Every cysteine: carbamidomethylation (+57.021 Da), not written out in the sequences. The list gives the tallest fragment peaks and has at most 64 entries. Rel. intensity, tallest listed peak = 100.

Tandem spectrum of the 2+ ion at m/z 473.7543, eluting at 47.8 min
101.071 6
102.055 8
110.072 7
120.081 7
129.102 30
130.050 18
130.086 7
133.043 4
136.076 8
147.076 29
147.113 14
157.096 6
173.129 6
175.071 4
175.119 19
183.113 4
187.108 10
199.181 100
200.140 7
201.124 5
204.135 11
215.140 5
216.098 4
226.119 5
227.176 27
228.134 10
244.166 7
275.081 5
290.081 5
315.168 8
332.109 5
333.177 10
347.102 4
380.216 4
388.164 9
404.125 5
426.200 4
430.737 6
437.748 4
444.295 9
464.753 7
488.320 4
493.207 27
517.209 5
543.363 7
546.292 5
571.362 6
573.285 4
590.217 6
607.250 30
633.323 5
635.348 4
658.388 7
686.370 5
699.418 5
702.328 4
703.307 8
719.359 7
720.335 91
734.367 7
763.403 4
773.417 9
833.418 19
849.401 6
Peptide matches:
  ILLNCEGK	0.99
Elemental formula: C40H71N11O13S | Mass error: -1.4 ppm | Backbone bonds with an ion: 7 of 7 | Observed mass: 945.494 Da | Stretches of unproven order: none
Fragment matches:
immonium E	102.055
y1-18	129.102
y1-17	130.086
immonium C(cam)	133.043
y1	147.113
y2-17	187.108
a2	199.181
int LN-28	200.140
y2	204.135
b2	227.176
int LN	228.134
int NC	275.081
int CE	290.081
y3-18	315.168
y3	333.177
int CEG	347.102
int LNC	388.164
int NCE	404.125
precursor-18^2	464.753
y4	493.207
int LNCE	517.209
y5	607.250
y6-18	702.328
y6-17	703.307
y6	720.335
y7	833.418

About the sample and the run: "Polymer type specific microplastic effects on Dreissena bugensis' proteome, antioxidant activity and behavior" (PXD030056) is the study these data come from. The material is from Dreissena rostriformis bugensis. Protein digestion was performed with trypsin. The spectra were recorded on Q Exactive HF-X.